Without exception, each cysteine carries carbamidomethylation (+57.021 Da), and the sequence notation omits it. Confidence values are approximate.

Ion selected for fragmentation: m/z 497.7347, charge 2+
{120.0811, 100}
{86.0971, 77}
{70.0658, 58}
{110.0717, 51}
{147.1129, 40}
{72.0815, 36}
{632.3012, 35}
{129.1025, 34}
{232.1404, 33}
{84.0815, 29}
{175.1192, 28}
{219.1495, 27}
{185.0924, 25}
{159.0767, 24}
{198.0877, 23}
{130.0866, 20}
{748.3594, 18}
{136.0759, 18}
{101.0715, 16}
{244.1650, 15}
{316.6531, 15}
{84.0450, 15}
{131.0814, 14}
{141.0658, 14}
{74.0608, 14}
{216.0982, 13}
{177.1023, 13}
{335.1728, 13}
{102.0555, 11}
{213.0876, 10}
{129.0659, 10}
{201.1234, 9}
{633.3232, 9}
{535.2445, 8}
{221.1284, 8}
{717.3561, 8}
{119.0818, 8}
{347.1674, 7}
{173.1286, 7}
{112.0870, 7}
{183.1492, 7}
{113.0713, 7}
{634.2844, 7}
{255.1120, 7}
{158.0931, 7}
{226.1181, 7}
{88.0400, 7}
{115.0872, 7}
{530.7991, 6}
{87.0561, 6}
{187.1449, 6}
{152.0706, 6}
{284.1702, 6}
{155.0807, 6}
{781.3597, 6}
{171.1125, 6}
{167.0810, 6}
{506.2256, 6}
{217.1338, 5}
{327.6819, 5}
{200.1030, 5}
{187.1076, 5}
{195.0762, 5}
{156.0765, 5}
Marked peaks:
| m/z | ion |
|---|---|
| 175.1192 | y1 +R |
| 232.1404 | y2 +G |
| 347.1674 | y3 +N(deam) |
| 535.2445 | y5 +ST |
| 632.3012 | y6 +P |
| 316.6531 | y6^2+ |
| 159.0767 | b2 +AS |
| 216.0982 | b3 +G |
| 158.0931 | y1-NH3 |
| 141.0658 | b2-H2O |
| 198.0877 | b3-H2O |
| 131.0814 | a2 |
| 70.0658 | Imm-P |
| 74.0608 | Imm-T |
| 112.0870 | Imm-R-NH3 |
| 120.0811 | Imm-F |
Putative IDs:
  ASGFPSTN(deam)GR (0.98)
Elemental formula: C41H63N13O16
Error: +3.3 ppm
Bonds covered: 7 of 9
Source protein: Secreted protein (CELE_Y37D8A.19, Q9XWU9)
Location: 83-92
Taxon: Caenorhabditis elegans

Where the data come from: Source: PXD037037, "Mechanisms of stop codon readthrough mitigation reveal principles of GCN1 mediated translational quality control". The study's record names Caenorhabditis elegans and Homo sapiens. Proteolytic enzyme: trypsin. Fragmentation by HCD; spectra measured on Q Exactive HF.